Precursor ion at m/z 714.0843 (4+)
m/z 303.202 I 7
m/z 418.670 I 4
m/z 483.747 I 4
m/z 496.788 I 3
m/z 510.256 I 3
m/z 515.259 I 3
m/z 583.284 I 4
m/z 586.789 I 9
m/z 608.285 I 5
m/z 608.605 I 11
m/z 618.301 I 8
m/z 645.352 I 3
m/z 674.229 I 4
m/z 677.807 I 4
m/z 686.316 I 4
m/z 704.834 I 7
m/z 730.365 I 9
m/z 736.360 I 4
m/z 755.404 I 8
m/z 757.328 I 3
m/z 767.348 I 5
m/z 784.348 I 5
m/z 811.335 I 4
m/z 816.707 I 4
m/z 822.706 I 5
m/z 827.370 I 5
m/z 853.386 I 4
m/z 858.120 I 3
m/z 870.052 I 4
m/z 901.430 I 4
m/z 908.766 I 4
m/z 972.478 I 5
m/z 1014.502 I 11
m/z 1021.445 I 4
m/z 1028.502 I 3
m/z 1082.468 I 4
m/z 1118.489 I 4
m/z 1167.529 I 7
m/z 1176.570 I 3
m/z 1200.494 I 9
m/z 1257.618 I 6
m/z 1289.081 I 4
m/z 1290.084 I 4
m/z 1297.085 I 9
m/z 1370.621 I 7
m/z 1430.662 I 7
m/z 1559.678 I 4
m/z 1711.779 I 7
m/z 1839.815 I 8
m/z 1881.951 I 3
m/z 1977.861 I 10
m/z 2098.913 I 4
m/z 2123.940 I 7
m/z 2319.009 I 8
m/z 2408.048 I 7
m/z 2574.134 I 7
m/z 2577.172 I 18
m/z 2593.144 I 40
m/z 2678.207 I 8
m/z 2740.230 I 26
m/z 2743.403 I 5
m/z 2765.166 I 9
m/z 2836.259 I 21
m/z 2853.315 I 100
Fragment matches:
y3+ 303.202
y7+ 755.404
y10+ 1028.502
y11++ 583.284
y13++ 704.834
y16++ 827.370
y17+ 1839.815
y19+ 2123.940
y22+ 2593.144
y22++ 1297.085
y23+ 2740.230
y23++ 1370.621
b5+ 730.365
b7+ 1014.502
b17+ 2098.913
b18++ 1118.489
b22+++ 870.052
b19-H2O+ 2319.009
precursor+ 2853.315
Top hit: LFQFH[+57.0215]FHWGSTNEHGSEHTVDGVK
Confidence in the match: low, 60%
Observed mass: 2852.308 Da

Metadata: Sample origin: Homo sapiens. Protease: trypsin. Data acquired on maXis.